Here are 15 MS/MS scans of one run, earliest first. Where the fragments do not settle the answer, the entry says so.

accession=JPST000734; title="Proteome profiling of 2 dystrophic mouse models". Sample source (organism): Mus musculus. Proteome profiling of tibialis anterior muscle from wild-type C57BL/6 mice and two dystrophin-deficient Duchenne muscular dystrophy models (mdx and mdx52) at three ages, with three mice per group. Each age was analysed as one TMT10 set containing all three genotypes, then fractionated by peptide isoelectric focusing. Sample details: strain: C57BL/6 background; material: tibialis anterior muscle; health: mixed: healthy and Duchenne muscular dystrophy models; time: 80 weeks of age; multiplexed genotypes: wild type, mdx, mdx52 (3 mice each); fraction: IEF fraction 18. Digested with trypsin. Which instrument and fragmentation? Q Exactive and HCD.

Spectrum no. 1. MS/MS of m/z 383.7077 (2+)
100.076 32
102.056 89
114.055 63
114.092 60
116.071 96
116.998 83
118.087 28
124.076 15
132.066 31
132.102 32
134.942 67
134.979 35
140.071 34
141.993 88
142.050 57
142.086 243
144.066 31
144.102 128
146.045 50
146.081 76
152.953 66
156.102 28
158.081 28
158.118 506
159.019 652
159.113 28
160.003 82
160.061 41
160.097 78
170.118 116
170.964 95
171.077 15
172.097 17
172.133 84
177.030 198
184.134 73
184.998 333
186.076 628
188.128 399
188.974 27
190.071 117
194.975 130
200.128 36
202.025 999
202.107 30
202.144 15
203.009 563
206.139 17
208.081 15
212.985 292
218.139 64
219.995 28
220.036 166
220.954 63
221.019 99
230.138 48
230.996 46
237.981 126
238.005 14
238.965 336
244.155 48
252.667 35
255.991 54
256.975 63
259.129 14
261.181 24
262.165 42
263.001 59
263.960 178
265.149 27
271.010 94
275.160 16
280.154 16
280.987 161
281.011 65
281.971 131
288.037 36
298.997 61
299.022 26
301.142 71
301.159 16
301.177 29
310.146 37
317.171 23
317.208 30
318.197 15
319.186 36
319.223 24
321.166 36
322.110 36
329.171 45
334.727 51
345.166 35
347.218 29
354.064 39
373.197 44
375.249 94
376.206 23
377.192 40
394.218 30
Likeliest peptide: no confident match

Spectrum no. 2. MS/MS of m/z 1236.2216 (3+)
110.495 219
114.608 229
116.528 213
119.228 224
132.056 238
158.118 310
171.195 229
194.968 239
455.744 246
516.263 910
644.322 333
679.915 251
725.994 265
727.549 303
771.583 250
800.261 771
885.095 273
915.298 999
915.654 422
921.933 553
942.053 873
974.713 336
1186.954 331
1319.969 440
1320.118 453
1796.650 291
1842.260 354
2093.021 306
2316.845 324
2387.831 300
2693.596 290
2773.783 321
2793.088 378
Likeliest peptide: unassigned

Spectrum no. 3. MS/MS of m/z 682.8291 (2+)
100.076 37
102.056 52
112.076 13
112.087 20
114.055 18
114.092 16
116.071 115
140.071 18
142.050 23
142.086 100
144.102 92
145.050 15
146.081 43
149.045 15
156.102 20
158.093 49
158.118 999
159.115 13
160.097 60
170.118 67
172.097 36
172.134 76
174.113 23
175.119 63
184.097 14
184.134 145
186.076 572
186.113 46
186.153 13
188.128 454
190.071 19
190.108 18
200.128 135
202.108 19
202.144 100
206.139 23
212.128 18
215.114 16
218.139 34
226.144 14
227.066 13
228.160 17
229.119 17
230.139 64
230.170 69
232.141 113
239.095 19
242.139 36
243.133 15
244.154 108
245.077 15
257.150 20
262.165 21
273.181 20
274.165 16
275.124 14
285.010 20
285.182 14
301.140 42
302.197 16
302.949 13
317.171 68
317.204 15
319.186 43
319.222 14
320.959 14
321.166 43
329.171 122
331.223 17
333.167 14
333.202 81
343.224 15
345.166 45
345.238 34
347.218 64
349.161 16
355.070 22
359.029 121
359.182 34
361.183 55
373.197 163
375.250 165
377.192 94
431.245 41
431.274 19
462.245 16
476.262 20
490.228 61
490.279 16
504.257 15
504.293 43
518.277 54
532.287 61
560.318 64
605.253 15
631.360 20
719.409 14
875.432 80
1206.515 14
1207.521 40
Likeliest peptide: [+229.1629]-SNSLEDEEGR
Confidence: highly likely
Chemical formula: C51[13C]4H90N15[15N]O24; Mass error: +1.3 ppm
Fragment matches:
mz,ion
102.06,Imm-E
112.09,Imm-R-NH3
158.09,y_1-NH3
175.12,y_1
215.11,y_2-NH3
230.17,whole tag
232.14,y_2
317.20,b_1
361.18,y_3
431.25,b_2
490.23,y_4
490.28,a_3
518.28,b_3
605.25,y_5
631.36,b_4
875.43,b_6

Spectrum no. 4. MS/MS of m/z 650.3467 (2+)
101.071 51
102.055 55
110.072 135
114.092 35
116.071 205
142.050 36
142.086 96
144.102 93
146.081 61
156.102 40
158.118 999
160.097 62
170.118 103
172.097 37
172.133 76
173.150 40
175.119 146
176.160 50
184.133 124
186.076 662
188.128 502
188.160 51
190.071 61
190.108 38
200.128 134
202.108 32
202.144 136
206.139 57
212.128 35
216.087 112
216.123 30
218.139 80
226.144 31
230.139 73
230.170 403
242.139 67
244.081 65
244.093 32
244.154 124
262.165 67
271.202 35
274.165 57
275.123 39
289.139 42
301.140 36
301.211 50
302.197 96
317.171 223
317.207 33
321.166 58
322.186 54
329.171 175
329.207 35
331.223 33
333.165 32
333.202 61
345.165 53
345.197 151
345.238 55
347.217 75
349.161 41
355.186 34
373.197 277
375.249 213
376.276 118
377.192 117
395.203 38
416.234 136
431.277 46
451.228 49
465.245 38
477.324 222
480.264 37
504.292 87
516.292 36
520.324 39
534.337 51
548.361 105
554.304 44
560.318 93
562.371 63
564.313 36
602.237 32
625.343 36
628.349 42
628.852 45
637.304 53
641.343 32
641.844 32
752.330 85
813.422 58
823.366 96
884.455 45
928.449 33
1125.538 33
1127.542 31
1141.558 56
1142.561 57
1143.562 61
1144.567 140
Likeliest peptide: [+229.1629]-DAYEDTK[+229.1629]
Confidence: highly likely
Chemical formula: C51[13C]8H92N10[15N]2O20; Mass error: +2.2 ppm
Fragment matches:
mz,ion
102.06,Imm-E
230.17,whole tag
345.20,b_1
376.28,y_1
416.23,b_2
477.32,y_2
641.34,prec-H2O^2
641.84,prec-H2O^2 13C
823.37,b_5
884.46,y_5

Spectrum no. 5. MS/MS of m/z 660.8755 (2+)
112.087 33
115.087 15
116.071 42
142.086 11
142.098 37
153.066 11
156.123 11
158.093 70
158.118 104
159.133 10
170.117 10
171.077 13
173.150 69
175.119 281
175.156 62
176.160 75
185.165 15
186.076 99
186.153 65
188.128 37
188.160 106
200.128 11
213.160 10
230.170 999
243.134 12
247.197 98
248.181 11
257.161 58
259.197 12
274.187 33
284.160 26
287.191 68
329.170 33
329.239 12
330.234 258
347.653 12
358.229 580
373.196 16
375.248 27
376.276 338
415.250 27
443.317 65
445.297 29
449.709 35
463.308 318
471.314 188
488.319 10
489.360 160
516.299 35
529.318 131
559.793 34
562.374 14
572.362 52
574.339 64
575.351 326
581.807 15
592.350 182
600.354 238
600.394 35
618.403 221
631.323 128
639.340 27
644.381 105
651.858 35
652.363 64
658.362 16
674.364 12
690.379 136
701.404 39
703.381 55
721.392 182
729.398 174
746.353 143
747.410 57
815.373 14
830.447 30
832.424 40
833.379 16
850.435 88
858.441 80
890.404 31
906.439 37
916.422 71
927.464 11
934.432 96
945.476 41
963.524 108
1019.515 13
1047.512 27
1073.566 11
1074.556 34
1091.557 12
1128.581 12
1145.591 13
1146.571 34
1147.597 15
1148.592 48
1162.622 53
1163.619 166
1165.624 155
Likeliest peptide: [+229.1629]-QLEEESK[+229.1629]
Confidence: almost certain
Chemical formula: C51[13C]8H99N11[15N]2O20; Mass error: +2.0 ppm
Fragment matches:
mz,ion
230.17,whole tag
330.23,a_1
358.23,b_1
376.28,y_1
443.32,a_2
445.30,y_2-H2O
463.31,y_2
471.31,b_2
572.36,a_3
574.34,y_3-H2O
592.35,y_3
600.35,b_3
652.36,prec-NH3^2
701.40,a_4
703.38,y_4-H2O
721.39,y_4
729.40,b_4
830.45,a_5
832.42,y_5-H2O
850.44,y_5
858.44,b_5
927.46,b_6-H2O
945.48,b_6
963.52,y_6
Looks chimeric with: [+229.1629]-GAGTDDSTLVR, charge 2, m/z 660.85; its peaks: y_1 175.12, y_2 274.19, b_3 415.25, y_4 488.32, b_4 516.30, y_5 575.35, b_5 631.32, y_6 690.38, b_6 746.35, b_7 833.38, b_8 934.43, b_9 1047.51

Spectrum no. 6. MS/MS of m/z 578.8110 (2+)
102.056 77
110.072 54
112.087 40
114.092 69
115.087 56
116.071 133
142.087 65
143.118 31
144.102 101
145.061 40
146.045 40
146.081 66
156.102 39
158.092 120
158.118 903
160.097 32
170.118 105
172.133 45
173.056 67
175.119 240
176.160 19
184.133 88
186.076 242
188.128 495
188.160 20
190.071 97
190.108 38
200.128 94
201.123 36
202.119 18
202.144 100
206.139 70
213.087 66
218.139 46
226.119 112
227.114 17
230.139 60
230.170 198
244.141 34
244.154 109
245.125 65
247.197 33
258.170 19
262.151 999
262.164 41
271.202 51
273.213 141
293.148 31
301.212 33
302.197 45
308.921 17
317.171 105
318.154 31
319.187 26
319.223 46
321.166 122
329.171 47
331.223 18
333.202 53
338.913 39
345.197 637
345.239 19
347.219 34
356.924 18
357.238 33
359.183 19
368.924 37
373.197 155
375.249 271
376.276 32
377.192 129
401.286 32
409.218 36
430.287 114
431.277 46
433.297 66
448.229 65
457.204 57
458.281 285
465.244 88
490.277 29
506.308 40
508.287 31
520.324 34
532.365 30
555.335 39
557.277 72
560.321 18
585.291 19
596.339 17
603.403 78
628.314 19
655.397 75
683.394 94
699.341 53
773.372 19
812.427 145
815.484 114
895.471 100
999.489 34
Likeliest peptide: [+229.1629]-DLPQPDSR
Confidence: almost certain
Chemical formula: C46[13C]4H82N13[15N]O17; Mass error: -1.1 ppm
Fragment matches:
mz,ion
112.09,Imm-R-NH3
158.09,y_1-NH3
175.12,y_1
230.17,whole tag
244.14,y_2-H2O
245.13,y_2-NH3
262.15,y_2
345.20,b_1
430.29,a_2
457.20,y_4-NH3
458.28,b_2
555.34,b_3
655.40,a_4
683.39,b_4
699.34,y_6
812.43,y_7
895.47,b_6

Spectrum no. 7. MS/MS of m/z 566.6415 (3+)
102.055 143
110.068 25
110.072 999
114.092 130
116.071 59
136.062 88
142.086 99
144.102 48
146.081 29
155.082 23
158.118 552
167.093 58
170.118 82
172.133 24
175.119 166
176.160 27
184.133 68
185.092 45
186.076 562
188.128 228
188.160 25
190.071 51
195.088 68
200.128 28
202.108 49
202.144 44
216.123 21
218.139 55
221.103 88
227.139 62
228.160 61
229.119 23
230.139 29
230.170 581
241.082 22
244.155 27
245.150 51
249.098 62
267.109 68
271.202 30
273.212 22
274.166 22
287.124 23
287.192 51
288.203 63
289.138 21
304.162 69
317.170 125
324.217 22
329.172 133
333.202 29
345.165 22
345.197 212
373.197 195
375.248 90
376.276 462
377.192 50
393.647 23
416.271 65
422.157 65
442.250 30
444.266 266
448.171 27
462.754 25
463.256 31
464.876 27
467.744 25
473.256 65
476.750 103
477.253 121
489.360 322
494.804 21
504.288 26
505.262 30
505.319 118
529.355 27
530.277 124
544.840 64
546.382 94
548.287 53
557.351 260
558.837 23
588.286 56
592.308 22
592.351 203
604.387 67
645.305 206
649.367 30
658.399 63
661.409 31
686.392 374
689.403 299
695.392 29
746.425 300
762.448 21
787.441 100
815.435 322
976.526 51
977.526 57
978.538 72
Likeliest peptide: [+229.1629]-DVIEEHGPSEK[+229.1629]
Confidence: almost certain
Chemical formula: C68[13C]8H122N16[15N]2O25; Mass error: -0.6 ppm
Fragment matches:
mz,ion
102.06,Imm-E
110.07,Imm-H
230.17,whole tag
244.16,y_2-H2O^2
345.20,b_1
376.28,y_1
416.27,a_2
442.25,y_6^2
444.27,b_2
467.74,b_6-H2O^2
476.75,b_6^2
477.25,b_6^2 13C
505.26,b_7^2
505.32,y_2
529.36,a_3
557.35,b_3
592.35,y_3
658.40,a_4
686.39,b_4
689.40,y_4
746.43,y_5
787.44,a_5
815.44,b_5

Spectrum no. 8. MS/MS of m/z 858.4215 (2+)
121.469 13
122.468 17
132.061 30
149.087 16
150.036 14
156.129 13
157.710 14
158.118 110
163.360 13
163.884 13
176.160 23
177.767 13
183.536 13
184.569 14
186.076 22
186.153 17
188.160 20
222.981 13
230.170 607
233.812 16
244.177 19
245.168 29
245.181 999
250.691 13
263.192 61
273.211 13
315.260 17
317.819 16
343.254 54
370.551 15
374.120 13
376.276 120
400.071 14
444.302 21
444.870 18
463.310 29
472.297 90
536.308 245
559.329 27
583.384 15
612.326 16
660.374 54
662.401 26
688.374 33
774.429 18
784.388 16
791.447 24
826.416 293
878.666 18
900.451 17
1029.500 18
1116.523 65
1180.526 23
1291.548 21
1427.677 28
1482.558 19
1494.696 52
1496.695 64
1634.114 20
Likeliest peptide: [+229.1629]-LESEM[+15.9949]ETDC[+57.0215]K[+229.1629]
Confidence: about even
Fragment matches:
mz,ion
230.17,whole tag
315.26,a_1
343.25,b_1
376.28,y_1
444.30,a_2
472.30,b_2
536.31,y_2
559.33,b_3
660.37,a_4
688.37,b_4
826.42,prec-CH4SO^2
900.45,b_6-CH4SO
1116.52,b_8-CH4SO
1180.53,b_8

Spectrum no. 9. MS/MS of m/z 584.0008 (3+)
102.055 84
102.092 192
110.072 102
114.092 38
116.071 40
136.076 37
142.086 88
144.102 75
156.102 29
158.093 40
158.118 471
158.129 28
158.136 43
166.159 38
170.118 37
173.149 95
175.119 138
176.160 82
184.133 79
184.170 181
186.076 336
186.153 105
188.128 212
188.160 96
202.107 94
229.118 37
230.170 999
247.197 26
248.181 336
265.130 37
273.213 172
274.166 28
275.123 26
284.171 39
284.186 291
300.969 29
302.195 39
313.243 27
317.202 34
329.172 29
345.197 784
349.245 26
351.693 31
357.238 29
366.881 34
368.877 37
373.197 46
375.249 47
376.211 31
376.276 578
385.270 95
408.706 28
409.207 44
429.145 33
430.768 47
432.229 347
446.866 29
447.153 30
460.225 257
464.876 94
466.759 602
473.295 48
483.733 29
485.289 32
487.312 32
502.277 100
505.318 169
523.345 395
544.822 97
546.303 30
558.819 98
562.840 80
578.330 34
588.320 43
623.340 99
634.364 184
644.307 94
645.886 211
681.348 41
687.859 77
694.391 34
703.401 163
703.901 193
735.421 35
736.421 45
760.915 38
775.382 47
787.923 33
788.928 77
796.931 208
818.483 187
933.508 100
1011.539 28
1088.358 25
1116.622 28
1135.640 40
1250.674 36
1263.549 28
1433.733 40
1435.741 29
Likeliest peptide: [+229.1629]-DDK[+229.1629]DAIEEK[+229.1629]
Confidence: almost certain
Chemical formula: C67[13C]12H131N14[15N]3O26; Mass error: +2.3 ppm
Fragment matches:
mz,ion
102.06,Imm-E
230.17,whole tag
317.20,a_1
345.20,b_1
376.28,y_1
432.23,a_2
460.23,b_2
466.76,b_4^2
487.31,y_2-H2O
502.28,b_5^2
505.32,y_2
558.82,b_6^2
588.32,internal DK[+229.1629]D
623.34,b_7^2
634.36,y_3
645.89,y_7^2
687.86,b_8^2
694.39,y_8-H2O^2
703.40,y_8^2
703.90,y_8^2 13C
818.48,y_5
933.51,y_6
1116.62,b_6

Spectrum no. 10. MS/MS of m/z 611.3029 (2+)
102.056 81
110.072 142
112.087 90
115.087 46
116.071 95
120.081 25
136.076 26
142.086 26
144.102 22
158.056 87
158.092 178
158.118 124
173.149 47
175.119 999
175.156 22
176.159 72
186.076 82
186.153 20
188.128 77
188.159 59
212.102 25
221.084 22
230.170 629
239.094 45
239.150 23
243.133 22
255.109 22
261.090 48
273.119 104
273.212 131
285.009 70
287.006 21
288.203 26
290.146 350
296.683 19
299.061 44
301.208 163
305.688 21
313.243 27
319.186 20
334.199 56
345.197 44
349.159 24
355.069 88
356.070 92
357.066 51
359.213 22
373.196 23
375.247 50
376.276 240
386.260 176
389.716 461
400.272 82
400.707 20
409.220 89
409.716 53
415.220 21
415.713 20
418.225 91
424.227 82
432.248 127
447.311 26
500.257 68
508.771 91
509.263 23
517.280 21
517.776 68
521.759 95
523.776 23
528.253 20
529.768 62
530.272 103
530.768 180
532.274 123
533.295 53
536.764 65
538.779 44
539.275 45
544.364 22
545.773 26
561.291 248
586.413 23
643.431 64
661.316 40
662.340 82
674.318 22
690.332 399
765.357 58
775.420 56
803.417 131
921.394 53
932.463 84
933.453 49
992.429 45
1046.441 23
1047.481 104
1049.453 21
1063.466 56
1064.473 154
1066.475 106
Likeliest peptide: [+229.1629]-AMEELEDR
Confidence: almost certain
Chemical formula: C47[13C]4H85N12[15N]O19S; Mass error: +0.2 ppm
Fragment matches:
mz,ion
102.06,Imm-E
112.09,Imm-R-NH3
158.09,y_1-NH3
175.12,y_1
230.17,whole tag
273.12,y_2-NH3
273.21,a_1
290.15,y_2
301.21,b_1
432.25,b_2
532.27,y_4
533.30,a_3
561.29,b_3
661.32,y_5
662.34,a_4
690.33,b_4
775.42,a_5
803.42,b_5
921.39,y_7
932.46,b_6
1047.48,b_7

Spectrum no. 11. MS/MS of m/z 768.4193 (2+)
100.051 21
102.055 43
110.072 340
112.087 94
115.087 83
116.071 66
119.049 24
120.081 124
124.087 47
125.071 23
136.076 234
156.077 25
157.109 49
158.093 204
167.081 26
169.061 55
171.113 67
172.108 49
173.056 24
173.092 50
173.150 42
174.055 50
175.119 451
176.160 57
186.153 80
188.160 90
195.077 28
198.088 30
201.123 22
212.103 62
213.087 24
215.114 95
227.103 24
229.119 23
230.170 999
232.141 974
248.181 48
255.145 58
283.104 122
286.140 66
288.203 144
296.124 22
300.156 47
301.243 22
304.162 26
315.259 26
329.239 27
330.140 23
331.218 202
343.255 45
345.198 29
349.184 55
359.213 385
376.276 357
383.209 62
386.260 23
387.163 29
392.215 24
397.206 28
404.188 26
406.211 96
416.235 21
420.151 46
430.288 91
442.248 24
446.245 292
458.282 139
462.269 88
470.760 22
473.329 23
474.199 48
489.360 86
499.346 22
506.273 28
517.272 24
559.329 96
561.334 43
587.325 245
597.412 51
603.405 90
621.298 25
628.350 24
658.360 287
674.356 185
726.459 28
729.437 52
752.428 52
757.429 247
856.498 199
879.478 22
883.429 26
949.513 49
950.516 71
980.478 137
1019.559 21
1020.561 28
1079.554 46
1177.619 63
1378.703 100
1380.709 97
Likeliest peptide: [+229.1629]-EVEAVVYLGDGR
Confidence: almost certain
Chemical formula: C65[13C]4H111N16[15N]O22; Mass error: +3.0 ppm
Fragment matches:
mz,ion
102.06,Imm-E
112.09,Imm-R-NH3
136.08,Imm-Y
157.11,y_1-H2O
158.09,y_1-NH3
171.11,internal AV
173.06,internal GD
175.12,y_1
201.12,internal VE-CO
215.11,y_2-NH3
229.12,internal VE
230.17,whole tag
232.14,y_2
286.14,internal LGD
300.16,internal VEA
330.14,y_3-NH3
331.22,a_1
359.21,b_1
387.16,y_4-NH3
404.19,y_4
430.29,a_2
458.28,b_2
517.27,y_5
559.33,a_3
587.33,b_3
658.36,b_4
729.44,a_5
757.43,b_5
856.50,b_6
949.51,y_9
1019.56,b_7
1177.62,y_11

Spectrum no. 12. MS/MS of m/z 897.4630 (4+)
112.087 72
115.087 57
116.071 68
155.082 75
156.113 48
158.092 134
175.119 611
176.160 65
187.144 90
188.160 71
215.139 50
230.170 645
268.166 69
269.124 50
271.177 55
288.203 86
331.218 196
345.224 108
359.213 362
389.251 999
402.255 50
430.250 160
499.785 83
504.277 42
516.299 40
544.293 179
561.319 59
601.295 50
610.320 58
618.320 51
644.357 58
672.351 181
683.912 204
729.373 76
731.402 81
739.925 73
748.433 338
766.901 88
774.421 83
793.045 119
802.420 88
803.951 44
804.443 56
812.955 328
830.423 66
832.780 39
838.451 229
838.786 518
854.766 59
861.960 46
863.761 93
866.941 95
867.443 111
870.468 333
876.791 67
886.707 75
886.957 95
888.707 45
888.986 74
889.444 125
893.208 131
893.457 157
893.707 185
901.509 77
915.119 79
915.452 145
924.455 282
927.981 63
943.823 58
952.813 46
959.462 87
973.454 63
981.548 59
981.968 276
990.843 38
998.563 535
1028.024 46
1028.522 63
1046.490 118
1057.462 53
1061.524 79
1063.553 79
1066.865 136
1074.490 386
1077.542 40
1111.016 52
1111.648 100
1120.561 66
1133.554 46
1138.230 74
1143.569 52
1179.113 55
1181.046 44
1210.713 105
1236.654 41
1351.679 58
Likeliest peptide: [+229.1629]-EANQGTEDTK[+229.1629]AEDDEERVLPGILNDTLR
Confidence: almost certain
Chemical formula: C144[13C]8H250N40[15N]2O57; Mass error: +1.8 ppm
Fragment matches:
mz,ion
112.09,Imm-R-NH3
155.08,internal PG
158.09,y_1-NH3
175.12,y_1
187.14,internal TL-CO
215.14,internal TL
230.17,whole tag
268.17,internal LPG
271.18,y_2-NH3
288.20,y_2
331.22,a_1
359.21,b_1
389.25,y_3
402.26,a_2
430.25,b_2
499.79,y_9^2
504.28,y_4
516.30,a_3
544.29,b_3
601.30,y_5-NH3
610.32,internal PGILND
618.32,y_5
644.36,a_4
672.35,b_4
683.91,y_12^2
729.37,b_5
731.40,y_6
739.93,y_13-NH3^2
748.43,y_13^2
766.90,b_10^2
793.05,b_17^3
802.42,b_11^2
803.95,y_14-H2O^2
804.44,y_14-NH3^2
812.96,y_14^2
830.42,b_6
838.45,y_20^3
838.79,y_20^3 13C
861.96,y_15-NH3^2
863.76,b_19^3
866.94,b_12^2
867.44,b_12^2 13C
870.47,y_15^2
876.79,y_21^3
893.21,prec-NH3^4
893.46,prec-NH3^4 13C
893.71,prec-NH3^4 13C2
901.51,y_8
915.12,b_21^3
915.45,b_13-H2O^2
924.46,b_13^2
927.98,y_16^2
952.81,b_22^3
959.46,b_7
973.45,b_14-NH3^2
981.97,b_14^2
998.56,y_9
1028.02,y_18^2
1028.52,b_24^3
1046.49,b_15^2
1057.46,b_8-NH3
1066.87,b_25^3
1074.49,b_8
1111.02,b_16^2
1111.65,y_10
1210.71,y_11

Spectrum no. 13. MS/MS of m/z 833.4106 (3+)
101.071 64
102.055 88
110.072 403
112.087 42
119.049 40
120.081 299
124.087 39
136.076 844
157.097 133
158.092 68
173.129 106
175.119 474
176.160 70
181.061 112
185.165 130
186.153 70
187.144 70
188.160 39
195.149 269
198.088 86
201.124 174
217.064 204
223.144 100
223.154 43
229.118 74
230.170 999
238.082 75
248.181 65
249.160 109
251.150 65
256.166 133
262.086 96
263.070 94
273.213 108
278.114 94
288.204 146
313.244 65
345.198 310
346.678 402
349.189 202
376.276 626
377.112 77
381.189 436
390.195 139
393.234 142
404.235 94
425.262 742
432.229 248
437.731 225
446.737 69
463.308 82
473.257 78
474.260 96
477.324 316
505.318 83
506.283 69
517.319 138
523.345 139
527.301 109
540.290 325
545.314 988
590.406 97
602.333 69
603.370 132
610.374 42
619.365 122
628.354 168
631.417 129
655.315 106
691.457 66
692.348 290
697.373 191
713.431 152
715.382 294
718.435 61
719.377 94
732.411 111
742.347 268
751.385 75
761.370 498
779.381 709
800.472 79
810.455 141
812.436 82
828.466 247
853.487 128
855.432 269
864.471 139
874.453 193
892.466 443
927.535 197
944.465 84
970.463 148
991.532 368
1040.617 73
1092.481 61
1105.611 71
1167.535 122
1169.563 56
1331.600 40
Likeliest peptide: [+229.1629]-DSLM[+15.9949]SLVLYNM[+15.9949]DLSDDHIR
Confidence: almost certain
Chemical formula: C103[13C]4H173N26[15N]O37S2; Mass error: +2.7 ppm
Fragment matches:
mz,ion
110.07,Imm-H
112.09,Imm-R-NH3
136.08,Imm-Y
158.09,y_1-NH3
173.13,internal SL-CO
175.12,y_1
201.12,internal SL
223.15,internal HI-CO
229.12,internal DL
230.17,whole tag
251.15,internal HI
262.09,internal NM[+15.9949]
263.07,internal M[+15.9949]D
278.11,internal YN
288.20,y_2
345.20,b_1
377.11,internal NM[+15.9949]D
404.24,a_2
425.26,y_3
432.23,b_2
517.32,a_3
527.30,b_3-H2O
540.29,y_4
545.31,b_3
628.35,b_4-CH4SO
655.32,y_5
692.35,b_4
715.38,b_5-CH4SO
742.35,y_6
751.39,a_5
761.37,b_5-H2O
779.38,b_5
828.47,b_6-CH4SO
855.43,y_7
864.47,a_6
874.45,b_6-H2O
892.47,b_6
927.54,b_7-CH4SO
970.46,y_8
991.53,b_7
1040.62,b_8-CH4SO
1167.54,y_10-CH4SO

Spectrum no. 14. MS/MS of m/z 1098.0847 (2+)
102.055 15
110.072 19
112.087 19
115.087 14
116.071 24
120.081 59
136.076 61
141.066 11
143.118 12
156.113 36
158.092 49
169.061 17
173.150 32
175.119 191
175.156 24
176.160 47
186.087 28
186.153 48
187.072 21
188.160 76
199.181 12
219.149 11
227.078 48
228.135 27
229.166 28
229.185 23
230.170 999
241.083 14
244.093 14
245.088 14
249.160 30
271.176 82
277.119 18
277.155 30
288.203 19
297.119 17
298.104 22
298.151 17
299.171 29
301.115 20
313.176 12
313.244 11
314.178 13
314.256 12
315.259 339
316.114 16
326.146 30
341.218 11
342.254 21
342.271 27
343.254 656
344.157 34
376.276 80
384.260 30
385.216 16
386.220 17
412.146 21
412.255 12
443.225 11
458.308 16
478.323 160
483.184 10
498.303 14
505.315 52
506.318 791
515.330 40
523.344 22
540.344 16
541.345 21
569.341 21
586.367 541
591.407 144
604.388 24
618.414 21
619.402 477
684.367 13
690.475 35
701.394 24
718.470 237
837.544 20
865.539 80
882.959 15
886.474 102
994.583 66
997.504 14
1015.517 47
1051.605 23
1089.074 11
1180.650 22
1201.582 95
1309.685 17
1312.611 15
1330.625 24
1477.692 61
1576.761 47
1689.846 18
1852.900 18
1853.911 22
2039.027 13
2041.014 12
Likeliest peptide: [+229.1629]-LYIVFEGEEGQDAGGLLR
Confidence: almost certain
Chemical formula: C96[13C]4H156N23[15N]O31; Mass error: +3.4 ppm
Fragment matches:
mz,ion
102.06,Imm-E
112.09,Imm-R-NH3
120.08,Imm-F
136.08,Imm-Y
158.09,y_1-NH3
169.06,internal EG-H2O
175.12,y_1
186.09,internal GQ
187.07,internal EG
228.14,internal GGL
230.17,whole tag
244.09,internal QD
249.16,internal YI-CO
271.18,y_2-NH3
277.12,internal FE
277.16,internal YI
288.20,y_2
298.10,internal EGE-H2O
299.17,internal AGGL
301.12,internal GQD
315.26,a_1
316.11,internal EGE
341.22,internal GGLL
343.25,b_1
384.26,y_3-NH3
458.31,y_4
478.32,a_2
498.30,y_5-NH3
506.32,b_2
515.33,y_5
569.34,y_6-NH3
586.37,y_6
591.41,a_3
619.40,b_3
684.37,y_7-NH3
690.48,a_4
701.39,y_7
718.47,b_4
837.54,a_5
865.54,b_5
886.47,y_9
994.58,b_6
997.50,y_10-H2O
1015.52,y_10
1051.61,b_7
1089.07,prec-H2O^2
1180.65,b_8
1201.58,y_12
1309.69,b_9
1312.61,y_13-H2O
1330.63,y_13
1477.69,y_14
1576.76,y_15
1689.85,y_16
1852.90,y_17
1853.91,y_17 13C

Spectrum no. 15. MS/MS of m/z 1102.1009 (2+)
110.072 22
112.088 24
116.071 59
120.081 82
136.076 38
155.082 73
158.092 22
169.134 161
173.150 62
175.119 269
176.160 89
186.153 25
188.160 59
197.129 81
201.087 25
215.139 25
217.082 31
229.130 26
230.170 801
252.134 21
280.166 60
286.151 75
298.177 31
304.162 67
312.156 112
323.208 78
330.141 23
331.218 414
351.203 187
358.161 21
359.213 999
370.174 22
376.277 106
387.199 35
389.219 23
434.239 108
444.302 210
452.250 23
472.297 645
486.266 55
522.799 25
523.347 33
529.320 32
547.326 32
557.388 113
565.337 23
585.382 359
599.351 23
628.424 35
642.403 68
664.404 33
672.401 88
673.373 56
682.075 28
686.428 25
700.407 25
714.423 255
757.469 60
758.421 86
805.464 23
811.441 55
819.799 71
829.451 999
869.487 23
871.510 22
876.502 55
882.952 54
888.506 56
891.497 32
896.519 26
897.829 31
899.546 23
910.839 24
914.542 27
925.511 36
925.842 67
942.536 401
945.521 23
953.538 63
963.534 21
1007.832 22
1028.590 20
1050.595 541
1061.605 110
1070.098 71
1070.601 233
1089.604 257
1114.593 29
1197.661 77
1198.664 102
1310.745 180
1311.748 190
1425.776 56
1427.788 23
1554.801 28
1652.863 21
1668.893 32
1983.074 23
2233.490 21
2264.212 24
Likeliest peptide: [+229.1629]-ELLEDLFPGPVTLVM[+15.9949]ER
Confidence: almost certain
Chemical formula: C97[13C]4H164N21[15N]O30S; Mass error: +2.9 ppm
Fragment matches:
mz,ion
112.09,Imm-R-NH3
120.08,Imm-F
155.08,internal PG
158.09,y_1-NH3
169.13,internal PV-CO
175.12,y_1
197.13,internal PV
215.14,internal TL
230.17,whole tag
252.13,internal PGP
280.17,internal PVT-H2O
286.15,y_2-H2O
298.18,internal PVT
304.16,y_2
331.22,a_1
351.20,internal PGPV
358.16,internal LED
359.21,b_1
387.20,y_3-CH4SO
444.30,a_2
452.25,internal PGPVT
472.30,b_2
486.27,y_4-CH4SO
557.39,a_3
565.34,internal PGPVTL
585.38,b_3
599.35,y_5-CH4SO
686.43,a_4
714.42,b_4
811.44,b_5-H2O
829.45,b_5
896.52,y_8-CH4SO
914.54,a_6
942.54,b_6
953.54,y_9-CH4SO
1050.60,y_10-CH4SO
1061.61,a_7
1070.10,prec-CH4SO^2
1089.60,b_7
1114.59,y_10
1197.66,y_11-CH4SO
1198.66,y_11-CH4SO 13C
1310.75,y_12-CH4SO
1311.75,y_12-CH4SO 13C
1425.78,y_13-CH4SO